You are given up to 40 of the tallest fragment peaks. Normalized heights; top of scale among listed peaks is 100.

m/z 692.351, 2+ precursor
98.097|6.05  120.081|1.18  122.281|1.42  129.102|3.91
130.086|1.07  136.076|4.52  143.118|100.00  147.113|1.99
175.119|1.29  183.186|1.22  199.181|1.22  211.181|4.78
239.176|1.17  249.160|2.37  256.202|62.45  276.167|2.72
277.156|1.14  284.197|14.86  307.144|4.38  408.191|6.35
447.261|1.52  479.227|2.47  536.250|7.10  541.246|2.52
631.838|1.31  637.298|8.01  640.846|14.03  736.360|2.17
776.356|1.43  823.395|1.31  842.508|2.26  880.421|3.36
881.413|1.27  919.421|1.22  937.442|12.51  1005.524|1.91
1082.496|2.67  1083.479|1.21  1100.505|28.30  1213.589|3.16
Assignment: [Carbamidomethyl]-IIYGGSVTGATC[Carbamidomethyl]K 0.80
Peaks accounted for: 129.102 = y1-H2O, 130.086 = y1-NH3, 136.076 = imm Y, 143.118 = a1, 147.113 = y1, 249.160 = IY-CO internal, 256.202 = a2, 277.156 = IY internal, 284.197 = b2, 307.144 = y2, 408.191 = y3, 447.261 = b3, 479.227 = y4, 536.250 = y5, 637.298 = y6, 736.360 = y7, 823.395 = y8, 880.421 = y9, 937.442 = y10, 1082.496 = y11-H2O, 1083.479 = y11-NH3, 1100.505 = y11, 1213.589 = y12

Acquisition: Conditions of this sample: genotype: wild type; material: lung. Enzyme used for proteolysis: trypsin. The spectra were recorded with HCD fragmentation.